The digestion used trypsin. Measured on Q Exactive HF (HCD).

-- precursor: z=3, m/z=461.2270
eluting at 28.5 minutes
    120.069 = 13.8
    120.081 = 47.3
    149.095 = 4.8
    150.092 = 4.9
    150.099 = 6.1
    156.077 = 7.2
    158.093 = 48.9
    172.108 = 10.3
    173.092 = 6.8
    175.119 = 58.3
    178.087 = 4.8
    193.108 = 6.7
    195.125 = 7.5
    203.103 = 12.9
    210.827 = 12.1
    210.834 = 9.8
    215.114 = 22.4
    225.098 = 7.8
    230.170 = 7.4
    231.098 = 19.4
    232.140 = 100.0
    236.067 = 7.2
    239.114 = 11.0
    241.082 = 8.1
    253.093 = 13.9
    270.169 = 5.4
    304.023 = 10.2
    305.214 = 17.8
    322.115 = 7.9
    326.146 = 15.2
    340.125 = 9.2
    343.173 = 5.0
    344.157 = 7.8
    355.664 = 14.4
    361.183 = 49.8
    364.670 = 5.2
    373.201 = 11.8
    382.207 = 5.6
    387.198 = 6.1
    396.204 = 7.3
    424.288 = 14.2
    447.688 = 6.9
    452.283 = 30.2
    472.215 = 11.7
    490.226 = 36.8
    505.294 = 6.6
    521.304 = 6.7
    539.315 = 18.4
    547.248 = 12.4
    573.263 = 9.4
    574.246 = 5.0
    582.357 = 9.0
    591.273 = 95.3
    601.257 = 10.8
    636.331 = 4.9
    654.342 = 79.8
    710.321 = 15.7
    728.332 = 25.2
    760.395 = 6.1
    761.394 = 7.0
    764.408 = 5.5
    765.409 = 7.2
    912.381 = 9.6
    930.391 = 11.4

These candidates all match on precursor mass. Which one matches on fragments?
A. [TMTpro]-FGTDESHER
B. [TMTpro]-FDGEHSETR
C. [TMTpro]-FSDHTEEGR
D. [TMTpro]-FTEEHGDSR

C

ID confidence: confident, 99%
Peaks accounted for: imm. F 120.081, y1-17 158.093, y1 175.119, int(TE-28) 203.103, y2-17 215.114, int(DH-28) 225.098, int(TE) 231.098, y2 232.140, int(HT) 239.114, int(DH) 253.093, intact tag 305.214, int(SDH-18) 322.115, int(SDH) 340.125, y3-18 343.173, y3-17 344.157, y6-18^2 355.664, y3 361.183, y6^2 364.670, b4-18^2 387.198, b4^2 396.204, a1 424.288, b1 452.283, y4-18 472.215, y4 490.226, b2-18 521.304, b2 539.315, y5-18 573.263, y5-17 574.246, y5 591.273, b3-18 636.331, b3 654.342, y6-18 710.321, y6 728.332, y8-18 912.381, y8 930.391